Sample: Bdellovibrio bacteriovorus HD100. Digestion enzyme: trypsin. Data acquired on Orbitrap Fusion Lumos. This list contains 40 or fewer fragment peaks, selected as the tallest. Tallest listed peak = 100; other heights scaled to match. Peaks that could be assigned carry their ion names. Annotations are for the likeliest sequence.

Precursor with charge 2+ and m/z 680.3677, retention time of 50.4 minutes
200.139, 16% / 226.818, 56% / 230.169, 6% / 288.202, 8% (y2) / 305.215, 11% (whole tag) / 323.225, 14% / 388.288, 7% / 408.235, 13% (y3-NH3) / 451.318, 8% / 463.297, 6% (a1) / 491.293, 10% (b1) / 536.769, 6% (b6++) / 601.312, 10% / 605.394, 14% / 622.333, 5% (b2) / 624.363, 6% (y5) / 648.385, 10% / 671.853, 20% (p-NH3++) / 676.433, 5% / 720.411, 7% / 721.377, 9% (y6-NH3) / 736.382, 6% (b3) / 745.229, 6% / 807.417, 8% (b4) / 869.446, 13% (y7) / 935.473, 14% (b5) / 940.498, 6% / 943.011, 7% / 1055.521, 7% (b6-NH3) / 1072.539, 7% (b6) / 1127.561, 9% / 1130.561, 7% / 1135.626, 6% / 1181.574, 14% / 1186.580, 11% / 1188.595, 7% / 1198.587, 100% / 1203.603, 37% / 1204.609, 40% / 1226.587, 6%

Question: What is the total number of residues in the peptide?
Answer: Residue count: 8.

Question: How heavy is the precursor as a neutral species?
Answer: It is 1358.721 Da, since (m/z − 1.00728) × 2 gives that value.

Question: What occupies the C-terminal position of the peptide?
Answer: Arginine [R].

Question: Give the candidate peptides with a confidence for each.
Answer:
1. [+304.2071]-WMNAQHLR - very strong

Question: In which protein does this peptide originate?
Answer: Glutamate--tRNA ligase (gltX, Q6MKR6), residues 328 to 335.

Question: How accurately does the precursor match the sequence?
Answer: The error is +0.5 ppm relative to the theoretical m/z of 680.3674.